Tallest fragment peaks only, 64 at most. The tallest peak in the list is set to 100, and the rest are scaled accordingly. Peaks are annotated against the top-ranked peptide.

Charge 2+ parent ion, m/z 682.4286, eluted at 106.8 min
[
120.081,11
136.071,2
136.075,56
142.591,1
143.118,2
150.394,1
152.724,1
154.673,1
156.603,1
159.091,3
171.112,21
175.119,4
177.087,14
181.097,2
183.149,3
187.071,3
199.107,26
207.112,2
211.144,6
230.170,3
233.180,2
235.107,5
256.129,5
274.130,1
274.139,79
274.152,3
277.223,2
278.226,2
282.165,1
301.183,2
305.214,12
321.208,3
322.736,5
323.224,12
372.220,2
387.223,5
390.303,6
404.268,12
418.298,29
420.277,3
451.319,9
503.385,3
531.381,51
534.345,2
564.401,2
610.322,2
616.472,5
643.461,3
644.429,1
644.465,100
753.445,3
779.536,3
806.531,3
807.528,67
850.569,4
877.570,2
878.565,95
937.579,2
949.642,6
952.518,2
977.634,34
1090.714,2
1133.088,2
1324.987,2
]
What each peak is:
177.087  y2
274.139  y3
387.223  y4
418.298  b1
531.381  b2
644.465  b3
807.528  b4
878.565  b5
977.634  b6
1090.714  b7
256.129  y3-H2O
390.303  a1
503.385  a2
616.472  a3
779.536  a4
850.569  a5
949.642  a6
143.118  int AV-CO
171.112  int AV
181.097  int PT-H2O
183.149  int LP-CO
199.107  int PT
207.112  int YA-CO
211.144  int LP
235.107  int YA
136.075  Y immonium
305.214  whole tag
Peptide call: [TMTpro]-LLIYAVLPTG - very high, 99%
Elemental formula: C60[13C]7H111N11[15N]2O16 | Intensity explained: 85% | Source protein: Alpha-2-macroglobulin (A2M, P01023) | Position in protein: 540-549 | Measured neutral mass: 1362.843 Da | Residues whose order the peaks leave open: T9-G10

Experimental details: Source organism: Homo sapiens. The sample was digested using trypsin. Instrument: Orbitrap Exploris 480, HCD.